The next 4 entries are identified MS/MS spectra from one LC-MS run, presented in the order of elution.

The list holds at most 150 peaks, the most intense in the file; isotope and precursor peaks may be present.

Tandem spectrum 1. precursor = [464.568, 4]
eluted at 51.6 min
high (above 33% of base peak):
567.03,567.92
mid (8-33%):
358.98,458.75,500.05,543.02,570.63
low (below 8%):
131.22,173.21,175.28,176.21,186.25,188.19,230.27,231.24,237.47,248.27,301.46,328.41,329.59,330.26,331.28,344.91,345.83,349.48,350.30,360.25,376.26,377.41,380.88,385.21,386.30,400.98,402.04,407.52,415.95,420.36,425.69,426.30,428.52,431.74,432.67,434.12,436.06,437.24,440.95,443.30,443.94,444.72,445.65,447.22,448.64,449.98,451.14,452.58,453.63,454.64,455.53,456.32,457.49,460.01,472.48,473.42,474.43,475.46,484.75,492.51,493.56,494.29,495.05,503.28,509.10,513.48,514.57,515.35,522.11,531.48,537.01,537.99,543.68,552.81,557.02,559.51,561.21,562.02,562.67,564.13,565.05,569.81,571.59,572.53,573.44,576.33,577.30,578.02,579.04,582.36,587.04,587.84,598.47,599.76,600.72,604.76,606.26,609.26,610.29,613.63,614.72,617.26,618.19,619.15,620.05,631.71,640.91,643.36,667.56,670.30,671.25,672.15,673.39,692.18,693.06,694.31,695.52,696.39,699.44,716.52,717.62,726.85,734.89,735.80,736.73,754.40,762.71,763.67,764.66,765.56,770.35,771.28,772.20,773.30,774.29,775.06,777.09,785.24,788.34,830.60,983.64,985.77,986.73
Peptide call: [+229.1629]-EK[+229.1629]PIVK[+229.1629]PK[+229.1629] (very high)
Elemental formula: C76[13C]16H159N15[15N]4O19; Cleavages seen: 4 of 7; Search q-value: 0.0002; Protein: KRR1 small subunit processome component homolog (KRR1, Q13601)
Peak labels: 358.98 is b2^2 or b1 | 415.95 is y3^2 | 473.42 is y2 | 474.43 is y2 isotope | 500.05 is y7^3 | 570.63 is y6^2

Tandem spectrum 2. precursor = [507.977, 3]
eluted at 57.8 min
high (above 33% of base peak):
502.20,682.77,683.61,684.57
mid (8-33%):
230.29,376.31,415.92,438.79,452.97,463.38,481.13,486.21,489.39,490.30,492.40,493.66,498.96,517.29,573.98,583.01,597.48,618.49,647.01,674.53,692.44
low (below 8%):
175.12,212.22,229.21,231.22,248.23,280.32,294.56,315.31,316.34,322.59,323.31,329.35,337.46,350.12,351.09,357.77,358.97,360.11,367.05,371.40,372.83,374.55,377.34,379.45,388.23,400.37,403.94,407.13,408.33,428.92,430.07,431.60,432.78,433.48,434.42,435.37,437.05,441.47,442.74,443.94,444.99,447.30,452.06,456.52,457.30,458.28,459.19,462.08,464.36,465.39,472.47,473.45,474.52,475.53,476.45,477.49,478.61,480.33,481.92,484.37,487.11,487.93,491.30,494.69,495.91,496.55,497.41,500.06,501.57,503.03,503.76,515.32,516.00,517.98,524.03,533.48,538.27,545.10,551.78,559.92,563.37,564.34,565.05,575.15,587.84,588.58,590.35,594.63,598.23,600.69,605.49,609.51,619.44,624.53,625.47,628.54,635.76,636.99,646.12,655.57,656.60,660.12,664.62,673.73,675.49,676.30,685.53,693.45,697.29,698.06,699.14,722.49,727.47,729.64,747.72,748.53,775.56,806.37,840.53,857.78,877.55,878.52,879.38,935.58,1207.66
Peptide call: [+229.1629]-K[+229.1629]GMEELK[+229.1629] (high)
Elemental formula: C59[13C]12H123N12[15N]3O18S; Cleavages seen: 5 of 6; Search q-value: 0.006; Protein: Transcription elongation regulator 1 (TCERG1, O14776)
Peak labels: 376.31 is y1 | 377.34 is y1 isotope | 452.97 is b4^2 | 489.39 is y2 | 502.20 is precursor-H2O^3 | 517.29 is b5^2 | 573.98 is b6^2 | 618.49 is y3 | 619.44 is y3 isotope | 775.56 is b3 | 935.58 is y6

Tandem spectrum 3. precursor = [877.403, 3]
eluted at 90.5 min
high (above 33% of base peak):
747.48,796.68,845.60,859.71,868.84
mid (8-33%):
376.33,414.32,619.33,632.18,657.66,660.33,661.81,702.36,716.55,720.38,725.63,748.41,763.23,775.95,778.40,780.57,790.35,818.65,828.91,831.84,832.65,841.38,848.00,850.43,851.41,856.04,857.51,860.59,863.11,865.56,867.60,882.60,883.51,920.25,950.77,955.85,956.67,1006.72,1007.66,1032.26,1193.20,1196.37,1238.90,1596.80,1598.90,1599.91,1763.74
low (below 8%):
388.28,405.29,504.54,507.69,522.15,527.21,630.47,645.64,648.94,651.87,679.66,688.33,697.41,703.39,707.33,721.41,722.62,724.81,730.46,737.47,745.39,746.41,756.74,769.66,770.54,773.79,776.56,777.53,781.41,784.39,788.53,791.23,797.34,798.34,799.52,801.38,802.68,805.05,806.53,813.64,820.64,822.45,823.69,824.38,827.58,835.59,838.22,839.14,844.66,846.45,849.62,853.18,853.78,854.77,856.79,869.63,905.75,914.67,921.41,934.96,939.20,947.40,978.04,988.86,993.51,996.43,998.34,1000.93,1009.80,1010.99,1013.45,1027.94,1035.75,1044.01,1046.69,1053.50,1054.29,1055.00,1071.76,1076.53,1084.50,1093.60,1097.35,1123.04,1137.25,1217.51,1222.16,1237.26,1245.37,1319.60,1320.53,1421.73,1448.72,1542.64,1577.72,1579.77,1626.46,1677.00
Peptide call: [+229.1629]-ALTDDSDENEEEDAFTDQK[+229.1629] (high)
Elemental formula: C103[13C]8H170N24[15N]2O47; Cleavages seen: 12 of 18; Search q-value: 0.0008; Protein: InaD-like protein (PATJ, Q8NI35)
Peak labels: 376.33 is y1 | 414.32 is b2 | 619.33 is y3 | 630.47 is b4 | 660.33 is b10^2 | 702.36 is y4-H2O | 720.38 is y4 | 721.41 is y4 isotope | 745.39 is b5 | 780.57 is b12-H2O^2 | 850.43 is y5-NH3 | 867.60 is y5 | 882.60 is b14^2 | 947.40 is b7 | 955.85 is b15^2 | 1000.93 is y15^2 | 1006.72 is b16^2 | 1053.50 is y7 | 1076.53 is b8 | 1319.60 is b10 | 1320.53 is b10 isotope | 1448.72 is b11 | 1577.72 is b12 | 1763.74 is b14

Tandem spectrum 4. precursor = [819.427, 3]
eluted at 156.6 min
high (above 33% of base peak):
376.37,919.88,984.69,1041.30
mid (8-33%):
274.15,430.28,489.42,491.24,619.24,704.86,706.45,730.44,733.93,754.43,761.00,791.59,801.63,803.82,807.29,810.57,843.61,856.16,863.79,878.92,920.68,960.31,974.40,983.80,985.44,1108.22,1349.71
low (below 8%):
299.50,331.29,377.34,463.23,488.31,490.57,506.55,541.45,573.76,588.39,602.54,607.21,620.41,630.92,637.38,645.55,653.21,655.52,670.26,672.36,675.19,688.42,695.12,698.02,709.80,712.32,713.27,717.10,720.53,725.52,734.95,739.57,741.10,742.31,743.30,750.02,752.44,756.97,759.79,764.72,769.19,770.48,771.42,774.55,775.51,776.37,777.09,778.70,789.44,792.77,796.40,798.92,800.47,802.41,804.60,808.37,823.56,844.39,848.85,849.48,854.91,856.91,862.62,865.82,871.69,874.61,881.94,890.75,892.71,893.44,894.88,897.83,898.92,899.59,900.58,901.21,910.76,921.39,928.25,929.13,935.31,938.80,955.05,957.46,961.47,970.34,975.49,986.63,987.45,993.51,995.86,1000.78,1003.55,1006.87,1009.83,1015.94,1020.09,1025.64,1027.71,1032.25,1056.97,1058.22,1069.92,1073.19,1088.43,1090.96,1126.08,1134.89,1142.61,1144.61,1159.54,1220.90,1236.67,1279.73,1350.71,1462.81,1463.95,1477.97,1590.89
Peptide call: [+42.0106]-M[+15.9949]DWQPDEQGLQQVLQLLK[+229.1629] (very high)
Elemental formula: C106[13C]4H175N26[15N]O34S; Cleavages seen: 9 of 17; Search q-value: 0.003; Protein: Transportin-2 (TNPO2, O14787)
Peak labels: 376.37 is y1 | 377.34 is y1 isotope | 463.23 is a3 | 489.42 is y2 | 490.57 is y2 isotope | 491.24 is b3 | 602.54 is y3 | 619.24 is b4 | 620.41 is b4 isotope | 730.44 is y4 | 807.29 is b13^2 | 843.61 is y5 | 863.79 is b14^2 | 919.88 is y14^2 | 960.31 is b7 | 961.47 is b7 isotope | 983.80 is y15^2 | 984.69 is b16^2 | 1041.30 is b17^2 | 1088.43 is b8

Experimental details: Taxon: Homo sapiens. Enzyme used for proteolysis: trypsin. Measured on Orbitrap Fusion Lumos (CID). Expect fragment mass errors of up to 0.5 m/z.